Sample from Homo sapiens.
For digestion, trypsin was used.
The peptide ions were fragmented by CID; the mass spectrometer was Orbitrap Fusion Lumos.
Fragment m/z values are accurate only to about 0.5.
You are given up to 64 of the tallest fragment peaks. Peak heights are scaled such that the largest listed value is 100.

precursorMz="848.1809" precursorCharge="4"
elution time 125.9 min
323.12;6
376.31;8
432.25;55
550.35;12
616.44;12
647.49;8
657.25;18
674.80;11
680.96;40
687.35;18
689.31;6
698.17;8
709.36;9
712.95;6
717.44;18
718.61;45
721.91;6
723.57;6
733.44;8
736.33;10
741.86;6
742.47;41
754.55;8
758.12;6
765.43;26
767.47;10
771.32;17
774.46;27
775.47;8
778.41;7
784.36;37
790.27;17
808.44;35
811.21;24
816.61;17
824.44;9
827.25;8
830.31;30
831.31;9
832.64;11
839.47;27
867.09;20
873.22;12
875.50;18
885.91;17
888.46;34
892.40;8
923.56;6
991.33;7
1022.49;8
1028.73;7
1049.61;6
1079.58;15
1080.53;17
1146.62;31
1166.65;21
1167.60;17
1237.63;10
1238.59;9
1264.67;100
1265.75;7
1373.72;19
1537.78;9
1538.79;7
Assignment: [+229.1629]-SHAVGTAGDMHTLLPGHGALASGFTGPMSLGGR (strong)
Modified residues: a TMT 6/10/11-plex tag on the N-terminus; Molecular formula: C143[13C]4H234N43[15N]O44S2; Cleavages seen: 13 of 32; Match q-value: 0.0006; From protein: Transcription factor E2-alpha (TCF3, P15923); Residues: 406-438; Protein's organism: Homo sapiens; Observed mass: 3388.694 Da
Peak identities:
y7: 717.44
y8: 774.46
y9: 875.50
y10: 1022.49
y11: 1079.58
y12: 1166.65
y13: 1237.63
y17(2+): 808.44
b11(2+): 647.49
b12(2+): 698.17
b14(2+): 811.21
b16(2+): 888.46
b18(3+): 657.25
b19(3+): 680.96
b20(3+): 718.61
b21(3+): 742.47
b22(3+): 771.32
b23(3+): 790.27
b24(3+): 839.47
b25(3+): 873.22
y19(2+) or b26-H2O(3+): 885.91
y8+i: 775.47
y12+i: 1167.60
y13+i: 1238.59